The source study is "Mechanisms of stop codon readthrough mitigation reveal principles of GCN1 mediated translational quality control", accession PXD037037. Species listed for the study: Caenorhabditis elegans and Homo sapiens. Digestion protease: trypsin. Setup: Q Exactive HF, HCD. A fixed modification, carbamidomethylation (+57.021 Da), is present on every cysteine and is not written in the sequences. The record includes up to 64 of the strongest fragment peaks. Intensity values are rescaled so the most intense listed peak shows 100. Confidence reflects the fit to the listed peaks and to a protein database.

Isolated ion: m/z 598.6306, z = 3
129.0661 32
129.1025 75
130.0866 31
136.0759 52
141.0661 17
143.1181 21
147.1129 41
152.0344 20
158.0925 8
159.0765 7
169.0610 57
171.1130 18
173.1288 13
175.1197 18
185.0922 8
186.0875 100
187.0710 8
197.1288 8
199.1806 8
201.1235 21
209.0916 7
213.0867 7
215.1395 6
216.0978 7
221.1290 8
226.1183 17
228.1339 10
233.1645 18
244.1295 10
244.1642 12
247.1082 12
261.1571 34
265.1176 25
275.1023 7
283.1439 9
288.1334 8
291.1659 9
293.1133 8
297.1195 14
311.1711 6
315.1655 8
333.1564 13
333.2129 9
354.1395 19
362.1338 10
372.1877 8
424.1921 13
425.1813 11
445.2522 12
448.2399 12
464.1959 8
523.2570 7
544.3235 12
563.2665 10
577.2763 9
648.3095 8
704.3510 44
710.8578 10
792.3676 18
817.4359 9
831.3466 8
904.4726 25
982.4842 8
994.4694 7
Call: LSQETIQTTGSAIQ[Deamidated]CR
Confidence: 90%
Other candidates: none
Molecular formula: C72H124N22O29S
Monoisotopic mass: 1792.8625 Da
Precursor mass error: +4.1 ppm
Bond coverage: 7 of 15
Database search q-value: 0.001
Protein match: Pyruvate carboxylase 1 (pyc-1, O17732)
Protein positions: 357-372
Species: Caenorhabditis elegans
Neutral mass: 1792.870 Da
Stretches of unproven order: L1-S2, Q3-Q7, G10-S11, Q14-C15
Peak assignments: 158.0925 [y1-NH3]; 173.1288 [a2]; 175.1197 [y1]; 201.1235 [b2]; 311.1711 [b3-H2O]; 464.1959 [y3]; 577.2763 [y4]; 648.3095 [y5]; 792.3676 [y7]; 994.4694 [y9]